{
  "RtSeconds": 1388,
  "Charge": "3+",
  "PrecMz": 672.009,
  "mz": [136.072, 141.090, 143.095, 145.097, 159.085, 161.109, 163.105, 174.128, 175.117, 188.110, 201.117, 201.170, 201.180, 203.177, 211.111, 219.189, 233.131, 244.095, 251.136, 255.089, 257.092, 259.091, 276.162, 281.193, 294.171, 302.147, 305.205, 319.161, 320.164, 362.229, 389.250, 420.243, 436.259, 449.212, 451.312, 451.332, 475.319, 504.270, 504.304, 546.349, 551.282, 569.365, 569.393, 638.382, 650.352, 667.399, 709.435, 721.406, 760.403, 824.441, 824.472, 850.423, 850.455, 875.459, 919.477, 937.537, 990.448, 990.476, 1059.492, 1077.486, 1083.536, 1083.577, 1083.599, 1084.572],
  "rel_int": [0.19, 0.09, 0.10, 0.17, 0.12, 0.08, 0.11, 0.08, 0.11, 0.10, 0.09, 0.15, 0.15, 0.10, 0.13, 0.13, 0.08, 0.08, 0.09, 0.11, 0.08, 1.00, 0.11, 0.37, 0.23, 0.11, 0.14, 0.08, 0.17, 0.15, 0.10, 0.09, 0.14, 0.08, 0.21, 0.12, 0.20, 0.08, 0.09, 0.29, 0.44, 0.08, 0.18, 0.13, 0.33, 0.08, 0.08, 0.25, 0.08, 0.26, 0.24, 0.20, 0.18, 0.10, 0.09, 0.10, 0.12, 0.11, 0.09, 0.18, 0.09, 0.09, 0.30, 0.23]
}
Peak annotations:
175.117,y1 +R
276.162,y2 +T
389.250,y3 +I
504.270,y4 +D
760.403,y6 +QQ
990.448,y8 +DD
1077.486,y9 +S
362.229,b1 +[iTRAQ8plex]-G
475.319,b2 +L
546.349,b3 +A
824.441,b5 +YD
937.537,b6 +I
Best hit: [iTRAQ8plex]-GLAYDISDDQQDITR
Probability: 0.99
PTMs: an iTRAQ 8-plex tag on the N-terminus
Calculated monoisotopic mass: 2012.9958 Da
Matched intensity: 18%
Cleavages seen: 11 of 14
Residues whose order the peaks leave open: Y4-D5

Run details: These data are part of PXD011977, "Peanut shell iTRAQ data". Origin (species): Arachis hypogaea. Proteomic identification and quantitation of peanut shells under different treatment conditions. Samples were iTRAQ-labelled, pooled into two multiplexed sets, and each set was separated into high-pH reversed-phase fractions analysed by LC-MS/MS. Conditions of this sample: run type: fraction series; material: shell; extract: high-pH reversed-phase peptide fraction; itraq channels: mixed treatment conditions. Protein digestion was performed with trypsin. Mass spectrometer used: TripleTOF 5600.